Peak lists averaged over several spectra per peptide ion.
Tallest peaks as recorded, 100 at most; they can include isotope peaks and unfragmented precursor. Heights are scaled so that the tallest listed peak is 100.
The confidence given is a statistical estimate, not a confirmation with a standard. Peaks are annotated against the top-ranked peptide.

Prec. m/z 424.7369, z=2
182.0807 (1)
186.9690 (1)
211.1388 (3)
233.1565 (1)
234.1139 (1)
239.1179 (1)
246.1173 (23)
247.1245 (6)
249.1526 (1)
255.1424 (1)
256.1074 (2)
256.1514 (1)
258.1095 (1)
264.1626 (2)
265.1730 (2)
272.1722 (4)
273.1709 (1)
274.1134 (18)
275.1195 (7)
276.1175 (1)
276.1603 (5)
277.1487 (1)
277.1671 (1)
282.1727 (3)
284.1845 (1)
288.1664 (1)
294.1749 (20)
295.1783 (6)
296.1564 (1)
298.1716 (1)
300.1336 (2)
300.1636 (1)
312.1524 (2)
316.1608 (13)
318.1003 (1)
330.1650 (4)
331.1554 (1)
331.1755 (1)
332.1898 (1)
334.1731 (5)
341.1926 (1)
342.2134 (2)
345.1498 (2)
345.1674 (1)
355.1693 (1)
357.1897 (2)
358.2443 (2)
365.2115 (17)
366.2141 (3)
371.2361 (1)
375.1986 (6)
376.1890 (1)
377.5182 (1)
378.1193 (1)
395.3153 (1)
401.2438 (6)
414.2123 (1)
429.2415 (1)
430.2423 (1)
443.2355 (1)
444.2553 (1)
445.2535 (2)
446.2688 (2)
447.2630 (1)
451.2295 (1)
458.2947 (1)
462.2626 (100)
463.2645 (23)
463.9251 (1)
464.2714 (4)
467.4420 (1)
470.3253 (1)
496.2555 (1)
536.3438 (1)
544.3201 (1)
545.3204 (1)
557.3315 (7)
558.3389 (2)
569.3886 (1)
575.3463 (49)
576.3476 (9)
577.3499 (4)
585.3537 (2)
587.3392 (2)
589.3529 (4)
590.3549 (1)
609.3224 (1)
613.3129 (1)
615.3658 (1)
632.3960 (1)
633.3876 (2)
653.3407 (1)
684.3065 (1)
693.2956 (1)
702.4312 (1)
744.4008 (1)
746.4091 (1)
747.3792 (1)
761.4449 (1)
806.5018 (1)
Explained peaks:
294.1749,y2+
365.2115,y3+
462.2626,y4+
575.3463,y5+
274.1134,b2+
276.1603,y2-H2O+
277.1487,y2-NH3+
444.2553,y4-H2O+
744.4008,y6-NH3+
246.1173,a2+
211.1388,IP internal
272.1722,WI-CO internal
282.1727,IPA internal
300.1636,WI internal
316.1608,PAF internal
429.2415,IPAF internal
247.1245,a2+ isotope
273.1709,WI-CO internal isotope
275.1195,b2+ isotope
276.1175,b2+ 2nd isotope
277.1671,y2-H2O+ isotope
295.1783,y2+ isotope
366.2141,y3+ isotope
463.2645,y4+ isotope
464.2714,y4+ 2nd isotope
576.3476,y5+ isotope
577.3499,y5+ 2nd isotope
Best hit: SWIPAFK (confidence 0.95)
PTMs: none
Formula: C43H61N9O9
Matched intensity: 75%
Bonds covered: 4 of 6

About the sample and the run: This one is from Zea mays. Fragmentation by CID.